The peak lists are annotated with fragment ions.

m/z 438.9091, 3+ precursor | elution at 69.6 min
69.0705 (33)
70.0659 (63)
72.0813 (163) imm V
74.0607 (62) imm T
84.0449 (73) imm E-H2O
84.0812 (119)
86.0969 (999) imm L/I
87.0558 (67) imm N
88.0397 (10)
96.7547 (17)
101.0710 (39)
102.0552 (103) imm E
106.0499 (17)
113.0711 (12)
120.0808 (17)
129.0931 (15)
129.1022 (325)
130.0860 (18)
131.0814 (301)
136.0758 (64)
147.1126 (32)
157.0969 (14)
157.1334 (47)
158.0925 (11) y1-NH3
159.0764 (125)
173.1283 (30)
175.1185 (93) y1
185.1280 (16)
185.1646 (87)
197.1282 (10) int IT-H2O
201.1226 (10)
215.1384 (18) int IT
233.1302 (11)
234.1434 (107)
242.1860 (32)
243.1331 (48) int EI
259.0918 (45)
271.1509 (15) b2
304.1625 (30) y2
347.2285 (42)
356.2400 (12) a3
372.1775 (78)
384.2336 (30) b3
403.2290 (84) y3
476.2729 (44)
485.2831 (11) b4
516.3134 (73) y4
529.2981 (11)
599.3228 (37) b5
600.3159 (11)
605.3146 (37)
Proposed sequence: RNITNAEIVER
Probability: 99%
Mods: none; Chemical formula: C54H95N19O19; Error: +0.2 ppm; Share of listed intensity explained: 51%; Cleavages seen: 8 of 10; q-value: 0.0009

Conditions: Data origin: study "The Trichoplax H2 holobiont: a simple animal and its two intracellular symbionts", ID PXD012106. Taxon: Trichoplax sp. H2. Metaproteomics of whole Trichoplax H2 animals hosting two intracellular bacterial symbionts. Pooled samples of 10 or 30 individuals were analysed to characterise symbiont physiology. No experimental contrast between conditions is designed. Sample details: material: whole animals. The proteins were cleaved with trypsin. Acquisition: HCD on Q Exactive.